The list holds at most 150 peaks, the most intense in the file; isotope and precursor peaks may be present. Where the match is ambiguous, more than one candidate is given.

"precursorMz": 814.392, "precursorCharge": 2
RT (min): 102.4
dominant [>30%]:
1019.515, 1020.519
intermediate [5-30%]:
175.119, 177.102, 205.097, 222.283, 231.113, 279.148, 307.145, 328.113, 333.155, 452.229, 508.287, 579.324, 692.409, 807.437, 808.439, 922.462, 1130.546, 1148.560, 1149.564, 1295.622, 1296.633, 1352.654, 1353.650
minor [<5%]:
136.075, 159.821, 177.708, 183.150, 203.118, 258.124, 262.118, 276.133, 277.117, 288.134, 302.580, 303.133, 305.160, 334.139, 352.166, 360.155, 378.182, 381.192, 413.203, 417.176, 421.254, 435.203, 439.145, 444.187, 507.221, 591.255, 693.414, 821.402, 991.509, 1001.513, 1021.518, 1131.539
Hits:
1. AGFGFEPDDIASFVR (99%)
Calculated mass: 1626.7678 Da
Explained intensity: 79%
Cleavages seen: 11 of 14
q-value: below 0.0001
Protein match: Calcium-transporting ATPase (KK1_015276, A0A151SYF5)
Peak annotations:
ion	m/z
y1	175.119
int GF-CO	177.102
int GF	205.097
b3-H2O	258.124
int GFG	262.118
b3	276.133
int FE	277.117
a4	305.160
int PDD	328.113
b4	333.155
int GFE	334.139
int FGF	352.166
y3	421.254
y4	508.287
y5	579.324
b6-H2O	591.255
y6	692.409
y6 iso1	693.414
y7	807.437
y7 iso1	808.439
y8	922.462
y9-H2O	1001.513
y9	1019.515
y9 iso1	1020.519
y9 iso2	1021.518
y10-H2O	1130.546
y10-H2O iso1	1131.539
y10	1148.560
y10 iso1	1149.564
y11	1295.622
y11 iso1	1296.633
y12	1352.654
y12 iso1	1353.650

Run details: The origin of the sample is Cajanus cajan. Conditions of this sample: material: leaf. Digestion protease: trypsin. These spectra were measured on Q Exactive HF.